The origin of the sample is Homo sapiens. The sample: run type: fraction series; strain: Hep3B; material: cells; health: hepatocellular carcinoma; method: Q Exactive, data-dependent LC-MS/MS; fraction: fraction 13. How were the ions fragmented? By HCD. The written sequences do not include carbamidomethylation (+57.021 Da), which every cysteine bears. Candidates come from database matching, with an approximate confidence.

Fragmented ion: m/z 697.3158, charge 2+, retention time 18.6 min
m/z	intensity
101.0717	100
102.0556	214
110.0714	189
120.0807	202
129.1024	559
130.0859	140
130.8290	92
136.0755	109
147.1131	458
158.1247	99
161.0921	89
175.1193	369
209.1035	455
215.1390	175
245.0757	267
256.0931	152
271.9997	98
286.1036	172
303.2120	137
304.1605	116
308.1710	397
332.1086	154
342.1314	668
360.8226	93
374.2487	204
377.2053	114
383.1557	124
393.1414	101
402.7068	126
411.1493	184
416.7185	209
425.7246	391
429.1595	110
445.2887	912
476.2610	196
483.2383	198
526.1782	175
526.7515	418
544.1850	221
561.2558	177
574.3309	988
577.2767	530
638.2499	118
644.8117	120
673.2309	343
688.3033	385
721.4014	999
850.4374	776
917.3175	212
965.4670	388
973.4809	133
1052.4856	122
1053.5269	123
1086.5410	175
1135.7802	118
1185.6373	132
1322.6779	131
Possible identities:
* [Gln->pyro-Glu]-QETSDEFEAARK (prob. 0.99)
Elemental formula: C58H88N16O24 | Intensity explained: 69% | Cleavages seen: 10 of 11 | Source protein: Structural maintenance of chromosomes protein 1A (SMC1A, Q14683) | Order taken from the database: Q1-E2
Interpreted peaks:
immonium Q 101.0717
immonium E 102.0556
immonium F 120.0807
y1-H2O 129.1024
y1-NH3 130.0859
y1 147.1131
DE internal 245.0757
y2 303.2120
SDE internal 332.1086
b3 342.1314
y3 374.2487
b4-H2O 411.1493
y7-H2O++ 416.7185
y7++ 425.7246
b4 429.1595
y4 445.2887
y8++ 483.2383
b5-H2O 526.1782
y9++ 526.7515
b5 544.1850
y5 574.3309
y10++ 577.2767
b6 673.2309
parent-H2O++ 688.3033
y6 721.4014
y7 850.4374
y8 965.4670
y9 1052.4856